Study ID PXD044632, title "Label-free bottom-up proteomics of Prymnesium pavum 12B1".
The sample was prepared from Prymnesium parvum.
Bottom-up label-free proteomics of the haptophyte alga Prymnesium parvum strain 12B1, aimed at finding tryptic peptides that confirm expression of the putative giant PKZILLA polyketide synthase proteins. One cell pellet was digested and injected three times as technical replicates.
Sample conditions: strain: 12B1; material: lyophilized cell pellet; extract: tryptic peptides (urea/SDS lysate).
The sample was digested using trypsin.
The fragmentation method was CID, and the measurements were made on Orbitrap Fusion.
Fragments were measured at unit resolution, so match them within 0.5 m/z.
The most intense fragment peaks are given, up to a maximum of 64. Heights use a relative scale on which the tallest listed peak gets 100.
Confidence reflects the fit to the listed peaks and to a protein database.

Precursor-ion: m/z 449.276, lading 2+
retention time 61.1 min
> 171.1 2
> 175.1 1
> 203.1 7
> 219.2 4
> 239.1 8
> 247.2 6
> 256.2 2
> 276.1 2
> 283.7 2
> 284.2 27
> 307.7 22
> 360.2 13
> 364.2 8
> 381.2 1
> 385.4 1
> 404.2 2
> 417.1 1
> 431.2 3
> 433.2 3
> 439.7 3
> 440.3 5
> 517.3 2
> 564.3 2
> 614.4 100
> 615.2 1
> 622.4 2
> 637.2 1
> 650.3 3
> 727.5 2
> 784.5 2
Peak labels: {"175.1": "y(1)", "256.2": "a(3)", "276.1": "y(2)", "284.2": "b(3)", "307.7": "y(5)++", "364.2": "y(6)++", "381.2": "b(4)", "404.2": "y(3)", "440.3": "prec-H2O++", "614.4": "y(5)", "622.4": "b(6)"}
Putative peptide: LGIPLQTR
Certainty: 99%
Mods: none
Intensity explained: 73%
Bond coverage: 6 of 7
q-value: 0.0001
From protein: GS catalytic domain-containing protein (AB1Y20_008876, A0AB34ISR6)
Location: 296-303
Taxon: Prymnesium parvum